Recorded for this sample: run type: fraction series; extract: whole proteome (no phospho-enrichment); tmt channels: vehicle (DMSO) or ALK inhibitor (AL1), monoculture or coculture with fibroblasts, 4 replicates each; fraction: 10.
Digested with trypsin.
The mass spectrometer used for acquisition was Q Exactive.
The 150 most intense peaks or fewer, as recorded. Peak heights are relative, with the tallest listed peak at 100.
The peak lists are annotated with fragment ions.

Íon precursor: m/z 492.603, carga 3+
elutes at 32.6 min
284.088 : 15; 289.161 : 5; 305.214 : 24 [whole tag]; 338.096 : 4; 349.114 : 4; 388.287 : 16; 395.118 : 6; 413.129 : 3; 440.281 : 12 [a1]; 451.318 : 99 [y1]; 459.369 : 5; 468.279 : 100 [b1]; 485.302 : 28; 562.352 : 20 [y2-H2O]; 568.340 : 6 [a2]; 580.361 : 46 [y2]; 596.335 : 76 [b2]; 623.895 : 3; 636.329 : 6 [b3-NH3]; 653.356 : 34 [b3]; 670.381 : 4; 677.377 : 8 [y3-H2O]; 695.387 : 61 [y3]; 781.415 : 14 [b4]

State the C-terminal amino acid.
Lysine, written K.

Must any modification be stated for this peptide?
Yes. Present: a TMTpro tag on the N-terminus and a TMTpro tag on K7.

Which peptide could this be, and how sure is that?
  [TMTpro]-YQGQDEK[TMTpro]: 99%

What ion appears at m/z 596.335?
m/z 596.335: b2, the first 2 residues (YQ), charge 1+.

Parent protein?
Torsin-1A-interacting protein 1 (TOR1AIP1, Q5JTV8), residues 379 to 385.

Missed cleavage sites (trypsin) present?
None were missed.

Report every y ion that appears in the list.
y1, y2 and y3.